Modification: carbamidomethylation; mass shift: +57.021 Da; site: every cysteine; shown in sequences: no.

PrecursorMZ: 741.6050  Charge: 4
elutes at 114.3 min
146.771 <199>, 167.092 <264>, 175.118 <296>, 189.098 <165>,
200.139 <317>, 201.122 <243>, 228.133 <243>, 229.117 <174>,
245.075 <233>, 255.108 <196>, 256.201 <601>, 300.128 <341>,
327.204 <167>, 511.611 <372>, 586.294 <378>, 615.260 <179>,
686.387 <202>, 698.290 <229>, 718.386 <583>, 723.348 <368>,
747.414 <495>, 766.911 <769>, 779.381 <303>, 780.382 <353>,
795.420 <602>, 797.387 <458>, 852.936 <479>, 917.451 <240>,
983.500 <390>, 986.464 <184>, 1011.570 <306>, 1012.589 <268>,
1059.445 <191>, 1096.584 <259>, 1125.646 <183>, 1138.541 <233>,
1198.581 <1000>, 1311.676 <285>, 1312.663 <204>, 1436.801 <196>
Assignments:
* 586.294 = y6
* 723.348 = y7
* 983.500 = y9
* 1096.584 = y10
* 718.386 = y13^2
* 766.911 = y14^2
* 511.611 = y14^3
* 795.420 = y15^2
* 852.936 = y16^2
* 917.451 = y17^2
* 229.117 = b2
* 615.260 = b5
* 1059.445 = b9
* 698.290 = b6-H2O
* 201.122 = a2
* 245.075 = int. DE
Top candidate: IDEEQTVEDAEDGPPELLFIHGGHTSK
Probability: 90%
Formula: C128H195N33O48
Theoretical neutral mass: 2962.3832 Da
Share of listed intensity explained: 43%
Bonds covered: 12 of 26
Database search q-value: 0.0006
Protein's organism: Arabidopsis thaliana
Measured neutral mass: 2962.391 Da
Residues whose order the peaks leave open: I1-D2, E3-Q5, T6-D9, P15-L17, F19-I20, G22-K27

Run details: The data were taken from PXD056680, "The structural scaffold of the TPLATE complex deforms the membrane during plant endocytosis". Biological source: Arabidopsis thaliana. The protein sample was treated with trypsin for digestion.